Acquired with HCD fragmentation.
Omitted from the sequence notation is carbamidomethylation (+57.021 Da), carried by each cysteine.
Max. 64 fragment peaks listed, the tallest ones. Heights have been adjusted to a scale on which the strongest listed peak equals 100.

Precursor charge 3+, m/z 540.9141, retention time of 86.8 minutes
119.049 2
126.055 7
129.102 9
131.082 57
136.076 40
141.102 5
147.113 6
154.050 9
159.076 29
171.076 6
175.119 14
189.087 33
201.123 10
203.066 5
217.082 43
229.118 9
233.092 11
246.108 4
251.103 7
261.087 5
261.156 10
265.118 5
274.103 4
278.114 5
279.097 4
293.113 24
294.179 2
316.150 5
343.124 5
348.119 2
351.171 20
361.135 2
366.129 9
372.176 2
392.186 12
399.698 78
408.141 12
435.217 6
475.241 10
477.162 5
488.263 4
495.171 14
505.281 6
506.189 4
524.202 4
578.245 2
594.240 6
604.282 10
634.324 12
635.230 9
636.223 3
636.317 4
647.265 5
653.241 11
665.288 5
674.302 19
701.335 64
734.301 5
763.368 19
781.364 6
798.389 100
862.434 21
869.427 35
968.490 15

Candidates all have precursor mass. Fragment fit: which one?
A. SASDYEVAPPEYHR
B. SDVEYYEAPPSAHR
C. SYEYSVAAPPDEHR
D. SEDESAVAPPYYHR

Which one? A, SASDYEVAPPEYHR. The counts of b and y ions that match are 15 for A, 3 for B, 2 for C and 3 for D.

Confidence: firm, 99%
Matched peaks:
| m/z | ion |
|---|---|
| 131.082 | a2+ |
| 136.076 | Imm-Y |
| 159.076 | b2+ |
| 175.119 | y1+ |
| 201.123 | int. EV-CO |
| 203.066 | int. SD |
| 229.118 | int. EV |
| 246.108 | b3+ |
| 251.103 | int. DY-CO |
| 265.118 | int. YE-CO |
| 274.103 | int. ASD |
| 279.097 | int. DY |
| 293.113 | int. YE |
| 343.124 | b4-H2O+ |
| 348.119 | int. SDY-H2O |
| 351.171 | y5++ |
| 361.135 | b4+ |
| 366.129 | int. SDY |
| 399.698 | y6++ |
| 408.141 | int. DYE |
| 435.217 | y7++ |
| 475.241 | y3+ |
| 495.171 | int. SDYE |
| 506.189 | b5-H2O+ |
| 524.202 | b5+ |
| 604.282 | y4+ |
| 635.230 | b6-H2O+ |
| 653.241 | b6+ |
| 701.335 | y5+ |
| 734.301 | b7-H2O+ |
| 781.364 | y6-NH3+ |
| 798.389 | y6+ |
| 869.427 | y7+ |
| 968.490 | y8+ |
Likely co-fragmented peptide: SEVEELMNK/2 at m/z 539.76, with y1+ 147.113, b2+ 217.082, y2+ 261.156, b3+ 316.150, y4+ 505.281, y5+ 634.324, y6+ 763.368, y7+ 862.434